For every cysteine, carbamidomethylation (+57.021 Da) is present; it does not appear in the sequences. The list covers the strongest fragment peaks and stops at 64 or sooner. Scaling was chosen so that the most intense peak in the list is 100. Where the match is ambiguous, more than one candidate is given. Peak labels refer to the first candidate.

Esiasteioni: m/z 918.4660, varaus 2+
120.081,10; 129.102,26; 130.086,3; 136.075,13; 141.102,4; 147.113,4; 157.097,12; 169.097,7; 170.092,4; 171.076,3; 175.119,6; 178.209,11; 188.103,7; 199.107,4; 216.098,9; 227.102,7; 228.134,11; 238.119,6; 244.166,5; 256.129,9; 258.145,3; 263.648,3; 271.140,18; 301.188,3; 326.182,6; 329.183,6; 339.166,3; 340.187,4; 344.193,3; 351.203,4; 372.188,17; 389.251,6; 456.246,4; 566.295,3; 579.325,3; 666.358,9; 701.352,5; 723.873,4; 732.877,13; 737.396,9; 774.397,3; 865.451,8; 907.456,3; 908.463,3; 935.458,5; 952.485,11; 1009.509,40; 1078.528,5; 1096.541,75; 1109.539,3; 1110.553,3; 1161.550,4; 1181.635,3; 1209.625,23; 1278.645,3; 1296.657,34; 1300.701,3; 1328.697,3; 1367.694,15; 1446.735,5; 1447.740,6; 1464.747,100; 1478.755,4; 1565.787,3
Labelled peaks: none
Potential peptides: no reliable match

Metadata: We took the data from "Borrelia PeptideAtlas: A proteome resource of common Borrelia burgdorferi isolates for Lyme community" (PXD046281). Taxonomy: Borreliella burgdorferi. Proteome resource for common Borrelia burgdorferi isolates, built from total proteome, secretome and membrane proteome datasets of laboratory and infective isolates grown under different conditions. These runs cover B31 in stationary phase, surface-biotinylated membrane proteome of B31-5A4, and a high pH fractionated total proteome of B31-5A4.